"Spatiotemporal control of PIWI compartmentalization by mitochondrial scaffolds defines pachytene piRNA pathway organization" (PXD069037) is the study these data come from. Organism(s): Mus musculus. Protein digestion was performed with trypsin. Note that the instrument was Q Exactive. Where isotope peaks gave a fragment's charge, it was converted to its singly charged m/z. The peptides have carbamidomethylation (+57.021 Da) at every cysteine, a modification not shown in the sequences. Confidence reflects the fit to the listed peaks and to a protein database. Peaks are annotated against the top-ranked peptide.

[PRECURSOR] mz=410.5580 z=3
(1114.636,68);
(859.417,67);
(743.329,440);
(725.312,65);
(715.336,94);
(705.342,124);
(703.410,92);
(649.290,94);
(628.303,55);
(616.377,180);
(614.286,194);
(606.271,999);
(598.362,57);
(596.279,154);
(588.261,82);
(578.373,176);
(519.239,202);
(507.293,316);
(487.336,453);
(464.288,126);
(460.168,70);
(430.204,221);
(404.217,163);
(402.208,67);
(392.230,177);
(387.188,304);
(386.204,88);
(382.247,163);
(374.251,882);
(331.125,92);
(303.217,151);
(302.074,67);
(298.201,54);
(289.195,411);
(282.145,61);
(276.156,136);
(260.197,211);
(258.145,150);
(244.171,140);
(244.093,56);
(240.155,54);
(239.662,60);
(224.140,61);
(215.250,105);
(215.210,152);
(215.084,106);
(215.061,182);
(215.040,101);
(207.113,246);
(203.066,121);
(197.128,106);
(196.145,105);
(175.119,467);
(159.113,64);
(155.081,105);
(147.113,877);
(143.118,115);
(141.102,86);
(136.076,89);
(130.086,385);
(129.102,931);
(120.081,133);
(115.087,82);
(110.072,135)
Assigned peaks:
m/z 175.119: y1
m/z 244.171: y4++
m/z 303.217: y2
m/z 374.251: y3
m/z 402.208: a4
m/z 430.204: b4
m/z 487.336: y4
m/z 596.279: b6-H2O
m/z 598.362: y5-H2O
m/z 614.286: b6
m/z 616.377: y5
m/z 703.410: y6
m/z 715.336: a7
m/z 743.329: b7
m/z 1114.636: y10
Candidates, best first:
1. DGRTPSEIAKR: 0.99
Chemical formula: C50H88N18O18 | Backbone bonds with an ion: 8 of 10 | Protein match: Ankyrin repeat, SAM and basic leucine zipper domain-containing protein 1 (Asz1, Q8VD46) | Protein's organism: Mus musculus | Neutral mass: 1228.652 Da | Stretches of unproven order: G2-T4